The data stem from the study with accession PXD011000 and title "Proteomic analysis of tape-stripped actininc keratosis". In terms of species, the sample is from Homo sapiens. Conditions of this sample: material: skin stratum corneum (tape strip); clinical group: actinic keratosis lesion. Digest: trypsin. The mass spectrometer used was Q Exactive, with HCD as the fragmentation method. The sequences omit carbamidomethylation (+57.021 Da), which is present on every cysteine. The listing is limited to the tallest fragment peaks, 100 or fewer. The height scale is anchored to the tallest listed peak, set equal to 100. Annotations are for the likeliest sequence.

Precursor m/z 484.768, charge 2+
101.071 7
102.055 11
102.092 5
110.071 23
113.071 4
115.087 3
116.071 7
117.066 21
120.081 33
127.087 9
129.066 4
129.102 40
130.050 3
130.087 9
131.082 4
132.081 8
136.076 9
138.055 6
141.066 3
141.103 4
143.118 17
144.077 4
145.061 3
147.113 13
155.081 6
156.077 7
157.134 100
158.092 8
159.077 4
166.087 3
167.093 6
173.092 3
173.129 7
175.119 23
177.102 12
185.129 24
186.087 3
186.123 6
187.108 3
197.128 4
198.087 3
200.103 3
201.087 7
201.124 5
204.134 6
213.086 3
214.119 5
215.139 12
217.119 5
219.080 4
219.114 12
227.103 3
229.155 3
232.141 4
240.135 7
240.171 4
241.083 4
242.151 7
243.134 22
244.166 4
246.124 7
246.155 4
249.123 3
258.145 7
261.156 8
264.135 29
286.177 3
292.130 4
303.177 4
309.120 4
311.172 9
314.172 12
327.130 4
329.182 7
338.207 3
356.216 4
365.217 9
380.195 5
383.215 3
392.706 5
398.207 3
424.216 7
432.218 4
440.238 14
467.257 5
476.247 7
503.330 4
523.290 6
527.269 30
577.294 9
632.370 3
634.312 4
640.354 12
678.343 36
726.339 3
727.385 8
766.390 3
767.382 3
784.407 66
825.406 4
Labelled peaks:
mz,ion
175.119,y1
246.155,y2
383.215,y3
440.238,y4
527.269,y5
264.135,y5^2+
640.354,y6
727.385,y7
784.407,y8
392.706,y8^2+
185.129,b2
242.151,b3
329.182,b4
158.092,y1-17
766.390,y8-18
767.382,y8-17
311.172,b4-18
157.134,a2
117.066,GS-28 internal
145.061,GS internal
173.129,SI-28 internal
201.124,SI internal
240.135,IGS-18 internal
258.145,IGS internal
110.071,immonium H
Best candidate: AIGSISGHAR - 99%
PTMs: none | Elemental formula: C40H69N15O13 | Explained intensity: 45% | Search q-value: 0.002 | Stretches of unproven order: A1-I2